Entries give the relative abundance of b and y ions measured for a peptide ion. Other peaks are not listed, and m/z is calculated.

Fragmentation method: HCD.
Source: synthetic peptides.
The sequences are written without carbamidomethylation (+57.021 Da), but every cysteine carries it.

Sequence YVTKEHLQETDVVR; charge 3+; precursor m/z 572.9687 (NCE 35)
175.119	27	y1
263.139	21	b2
274.187	4	y2
373.256	21	y3
480.261	3	y8^2+
488.283	10	y4
500.267	3	b8^2+
548.791	31	y9^2+
564.788	4	b9^2+
589.330	21	y5
613.312	16	y10^2+
677.360	18	y11^2+
718.373	31	y6
722.359	3	b12^2+
727.884	100	y12^2+
758.383	12	b6
777.418	24	y13^2+
846.432	41	y7
959.516	20	y8
1096.575	10	y9
1225.617	5	y10

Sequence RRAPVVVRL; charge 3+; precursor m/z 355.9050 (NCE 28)
132.102	7	y1
157.108	30	b2^2+
192.627	22	b3^2+
241.153	1	b4^2+
243.674	3	y4^2+
288.203	6	y2
290.688	9	b5^2+
313.210	4	b2
340.222	35	b6^2+
341.734	8	y6^2+
377.253	1	y7^2+
384.247	1	b3
387.271	52	y3
389.756	26	b7^2+
455.303	3	y8^2+
486.340	100	y4
580.368	1	b5
585.408	21	y5
679.436	2	b6
682.461	30	y6
753.498	7	y7
778.505	1	b7

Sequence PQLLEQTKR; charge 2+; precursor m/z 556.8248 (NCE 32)
175.119	21	y1
226.119	100	b2
303.214	4	y2
331.185	1	y5^2+
339.203	33	b3
387.727	3	y6^2+
404.262	6	y3
444.269	3	y7^2+
452.287	4	b4
508.298	11	y8^2+
532.320	17	y4
581.329	2	b5
661.363	34	y5
709.388	1	b6
774.447	53	y6
887.531	91	y7
938.531	1	b8
1015.589	20	y8

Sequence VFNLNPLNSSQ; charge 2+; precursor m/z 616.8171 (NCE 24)
147.076	56	y1
234.108	28	y2
247.144	10	b2
321.140	14	y3
361.187	28	b3
435.183	15	y4
474.271	15	b4
548.267	3	y5
588.314	46	b5
645.320	100	y6
685.367	3	b6
759.363	11	y7
798.451	9	b7
912.494	8	b8
986.490	2	y9
999.526	6	b9
1086.558	5	b10

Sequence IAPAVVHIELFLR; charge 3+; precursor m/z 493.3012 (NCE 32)
175.119	15	y1
185.128	42	b2
274.681	1	y4^2+
282.181	1	b3
288.203	6	y2
339.203	4	y5^2+
395.745	4	y6^2+
435.271	16	y3
464.274	72	y7^2+
513.808	33	y8^2+
548.355	40	y4
563.343	41	y9^2+
598.861	85	y10^2+
647.388	100	y11^2+
677.398	77	y5
682.906	15	y12^2+
688.414	1	b7
790.482	64	y6
927.541	71	y7
1026.609	32	y8
1125.678	9	y9
1196.715	4	y10

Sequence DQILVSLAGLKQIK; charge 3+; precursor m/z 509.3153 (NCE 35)
147.113	13	y1
244.093	100	b2
260.197	5	y2
315.221	1	y5^2+
343.732	2	y6^2+
357.177	15	b3
379.250	12	y7^2+
388.255	6	y3
435.792	12	y8^2+
479.308	55	y9^2+
516.350	9	y4
528.842	51	y10^2+
585.384	41	y11^2+
629.434	4	y5
641.926	20	y12^2+
656.361	1	b6
686.456	29	y6
757.493	32	y7
870.577	10	y8
957.609	36	y9
1056.678	12	y10
1169.762	1	y11

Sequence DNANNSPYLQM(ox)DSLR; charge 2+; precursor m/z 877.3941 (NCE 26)
175.119	9	y1
230.077	24	b2
288.203	3	y2
301.114	13	b3
375.235	7	y3
415.157	11	b4
490.262	8	y4
529.200	11	b5
569.782	14	y9^2+
613.298	5	y10^2+
616.232	23	b6
637.297	18	y5
727.341	5	y12^2+
762.859	6	y13^2+
765.356	36	y6
876.348	2	b8
878.440	24	y7
989.432	2	b9
1041.503	9	y8
1117.491	2	b10
1138.556	100	y9
1225.588	31	y10
1339.631	14	y11
1453.674	6	y12

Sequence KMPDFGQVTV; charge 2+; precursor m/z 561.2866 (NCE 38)
118.086	36	y1
219.134	100	y2
260.143	16	b2
310.149	1	b5^2+
338.660	7	b6^2+
357.195	1	b3
402.689	1	b7^2+
472.222	20	b4
619.291	9	b5
804.371	46	b7
903.439	12	b8
1004.487	2	b9

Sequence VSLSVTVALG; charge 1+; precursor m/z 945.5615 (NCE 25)
387.224	31	b4
460.277	16	y5
486.292	21	b5
587.340	60	b6
686.408	37	b7
757.445	100	b8
870.529	89	b9